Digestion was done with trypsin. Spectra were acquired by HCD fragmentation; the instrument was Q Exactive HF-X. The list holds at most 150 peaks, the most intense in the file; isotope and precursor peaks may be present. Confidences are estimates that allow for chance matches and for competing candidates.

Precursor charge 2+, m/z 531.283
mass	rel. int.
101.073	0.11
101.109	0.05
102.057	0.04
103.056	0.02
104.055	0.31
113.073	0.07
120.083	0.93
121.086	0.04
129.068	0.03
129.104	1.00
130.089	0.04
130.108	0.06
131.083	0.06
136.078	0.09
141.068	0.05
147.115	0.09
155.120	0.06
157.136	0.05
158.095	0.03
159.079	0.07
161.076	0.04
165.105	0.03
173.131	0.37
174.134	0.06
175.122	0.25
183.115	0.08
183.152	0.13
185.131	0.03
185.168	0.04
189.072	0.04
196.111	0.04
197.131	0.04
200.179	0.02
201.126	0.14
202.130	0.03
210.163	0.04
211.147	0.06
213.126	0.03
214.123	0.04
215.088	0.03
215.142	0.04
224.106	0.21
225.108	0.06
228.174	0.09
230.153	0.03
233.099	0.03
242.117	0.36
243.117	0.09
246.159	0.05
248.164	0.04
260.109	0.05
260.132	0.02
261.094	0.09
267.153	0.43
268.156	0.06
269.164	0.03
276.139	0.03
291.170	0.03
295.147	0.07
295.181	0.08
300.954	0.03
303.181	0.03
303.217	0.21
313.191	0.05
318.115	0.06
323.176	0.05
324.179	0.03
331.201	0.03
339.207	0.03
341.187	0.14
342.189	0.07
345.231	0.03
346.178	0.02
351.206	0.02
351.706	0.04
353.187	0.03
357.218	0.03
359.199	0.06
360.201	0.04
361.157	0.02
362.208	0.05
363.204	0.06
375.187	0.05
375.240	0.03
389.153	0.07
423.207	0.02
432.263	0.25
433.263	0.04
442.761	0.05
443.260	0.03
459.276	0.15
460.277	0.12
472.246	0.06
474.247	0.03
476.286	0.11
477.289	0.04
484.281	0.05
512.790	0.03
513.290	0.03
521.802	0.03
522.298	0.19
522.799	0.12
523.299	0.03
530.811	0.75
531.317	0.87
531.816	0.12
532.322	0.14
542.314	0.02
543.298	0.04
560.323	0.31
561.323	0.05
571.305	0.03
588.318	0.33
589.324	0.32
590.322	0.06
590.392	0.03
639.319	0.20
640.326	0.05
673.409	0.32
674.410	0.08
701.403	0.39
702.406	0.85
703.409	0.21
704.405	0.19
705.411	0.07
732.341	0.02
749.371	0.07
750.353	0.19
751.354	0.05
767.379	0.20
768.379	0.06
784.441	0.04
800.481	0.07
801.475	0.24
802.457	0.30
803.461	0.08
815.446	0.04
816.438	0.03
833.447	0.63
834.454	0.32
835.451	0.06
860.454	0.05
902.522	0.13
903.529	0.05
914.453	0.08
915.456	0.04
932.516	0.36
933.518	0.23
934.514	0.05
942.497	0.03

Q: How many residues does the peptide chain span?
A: Length: 10 residues.

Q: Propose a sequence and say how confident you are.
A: AGMELQGTVR
Assignment confidence: 99%
Also possible: none close

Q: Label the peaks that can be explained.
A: 673.409 y6; 104.055 imm(M); 560.323 y5; 802.457 y7; 175.122 y1; 432.263 y4; 101.073 a2; 803.461 y7 isotope; 674.410 y6 isotope; 389.153 b4; 561.323 y5 isotope; 260.109 b3; 784.441 y7-18; 543.298 y5-17; 433.263 y4 isotope; 102.057 imm(E); 158.095 y1-17; 129.068 b2; 375.240 y3; 361.157 a4; 542.314 y5-18
Looks chimeric with: GTTVIENVAR (2+), giving 159.079 b2; 246.159 y2; 345.231 y3; 359.199 b4; 459.276 y4; 588.318 y5; 701.403 y6